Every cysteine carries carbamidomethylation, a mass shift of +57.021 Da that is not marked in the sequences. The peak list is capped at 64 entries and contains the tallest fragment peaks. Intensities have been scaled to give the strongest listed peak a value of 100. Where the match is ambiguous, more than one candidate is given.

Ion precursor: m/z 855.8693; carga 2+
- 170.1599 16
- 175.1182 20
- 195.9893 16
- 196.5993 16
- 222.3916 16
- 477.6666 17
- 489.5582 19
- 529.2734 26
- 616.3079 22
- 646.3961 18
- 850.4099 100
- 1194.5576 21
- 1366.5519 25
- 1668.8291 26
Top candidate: SGAEGDDTGAPHSPQER (very likely)
Modifications: none; Chemical formula: C67H103N23O30; Theoretical neutral mass: 1709.7241 Da; Precursor error: -0.0 ppm; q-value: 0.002; Protein match: HEAT repeat-containing protein 6 (HEATR6, Q6AI08); Position in protein: 1112-1128; Taxon: Homo sapiens
Labelled peaks:
175.1182 → y1
529.2734 → y4
616.3079 → y5
850.4099 → y7
1194.5576 → y11

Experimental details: Derived from Homo sapiens. Experimental condition: material: primary meningeal cells; extract: tryptic digest, total proteome. Digestion was done with trypsin. Spectra from Q Exactive HF.